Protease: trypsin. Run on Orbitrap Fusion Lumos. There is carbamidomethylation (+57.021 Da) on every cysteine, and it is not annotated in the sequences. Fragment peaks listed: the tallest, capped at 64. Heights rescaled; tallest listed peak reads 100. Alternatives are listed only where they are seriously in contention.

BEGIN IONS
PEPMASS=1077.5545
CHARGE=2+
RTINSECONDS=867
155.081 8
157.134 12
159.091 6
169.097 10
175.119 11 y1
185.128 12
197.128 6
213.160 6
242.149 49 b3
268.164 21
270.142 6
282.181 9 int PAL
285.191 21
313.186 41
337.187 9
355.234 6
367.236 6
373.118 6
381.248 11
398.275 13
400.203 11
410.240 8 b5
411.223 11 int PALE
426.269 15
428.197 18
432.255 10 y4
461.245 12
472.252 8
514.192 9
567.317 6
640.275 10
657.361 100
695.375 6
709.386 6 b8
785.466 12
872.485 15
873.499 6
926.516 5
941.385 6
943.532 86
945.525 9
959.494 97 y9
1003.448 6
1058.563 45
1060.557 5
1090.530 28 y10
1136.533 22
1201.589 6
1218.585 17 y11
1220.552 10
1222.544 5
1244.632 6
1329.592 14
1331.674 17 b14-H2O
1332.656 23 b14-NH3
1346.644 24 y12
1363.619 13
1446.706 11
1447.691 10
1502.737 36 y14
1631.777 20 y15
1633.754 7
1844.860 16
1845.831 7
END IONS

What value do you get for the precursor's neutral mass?
That works out to 2153.094 Da: (m/z − 1.00728) × 2.

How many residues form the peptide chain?
21 residues in total.

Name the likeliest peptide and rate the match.
LGAPALEGVQQMPGFPEGSLR - firm, 98%

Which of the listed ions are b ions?
b3, b5 and b8.

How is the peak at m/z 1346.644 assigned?
Peak at m/z 1346.644, assigned y12: the last 12 residues (QQMPGFPEGSLR), charge 1+.

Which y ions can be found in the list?
y1, y4, y9, y10, y11, y12, y14 and y15.

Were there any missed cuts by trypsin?
No site was missed.